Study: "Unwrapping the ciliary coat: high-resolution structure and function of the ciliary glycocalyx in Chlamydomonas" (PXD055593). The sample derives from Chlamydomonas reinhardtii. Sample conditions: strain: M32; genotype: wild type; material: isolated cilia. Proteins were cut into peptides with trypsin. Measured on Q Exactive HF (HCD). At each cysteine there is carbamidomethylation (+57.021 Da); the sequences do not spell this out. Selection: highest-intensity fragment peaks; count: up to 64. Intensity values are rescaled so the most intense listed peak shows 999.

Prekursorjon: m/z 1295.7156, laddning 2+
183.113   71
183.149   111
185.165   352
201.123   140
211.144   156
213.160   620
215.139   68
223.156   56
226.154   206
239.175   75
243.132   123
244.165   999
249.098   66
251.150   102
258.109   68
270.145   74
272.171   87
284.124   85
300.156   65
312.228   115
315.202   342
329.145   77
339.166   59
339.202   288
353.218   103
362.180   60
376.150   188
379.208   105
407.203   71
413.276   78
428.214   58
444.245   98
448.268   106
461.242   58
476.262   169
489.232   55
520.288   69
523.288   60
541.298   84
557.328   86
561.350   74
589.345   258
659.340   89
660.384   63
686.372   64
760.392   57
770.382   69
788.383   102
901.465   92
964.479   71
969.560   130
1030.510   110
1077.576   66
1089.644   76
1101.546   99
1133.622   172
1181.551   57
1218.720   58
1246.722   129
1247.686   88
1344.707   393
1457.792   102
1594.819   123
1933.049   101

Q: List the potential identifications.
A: {"LVVTSSAPLQHLPYDLGLELEAPK": 0.99}

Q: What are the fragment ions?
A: 244.165 y2, 315.202 y3, 444.245 y4, 557.328 y5, 686.372 y6, 969.560 y9, 1344.707 y12, 1457.792 y13, 1933.049 y17, 213.160 b2, 312.228 b3, 413.276 b4, 1133.622 b11, 1246.722 b12, 226.154 y2-H2O, 185.165 a2, 1218.720 a12, 183.113 internal-VT-H2O, 183.149 internal-PL-CO, 201.123 internal-VT, 211.144 internal-PL, 215.139 internal-LE-CO, 223.156 internal-HL-CO, 243.132 internal-LE, 251.150 internal-HL, 300.156 internal-GLE, 339.202 internal-PLQ, 376.150 internal-PYD, 379.208 internal-LQH, 476.262 internal-PLQH, 489.232 internal-LPYD, 589.345 internal-PLQHL, 659.340 internal-PYDLGL

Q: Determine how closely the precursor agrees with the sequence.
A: The deviation from the calculated m/z of 1295.7100 is +4.3 ppm.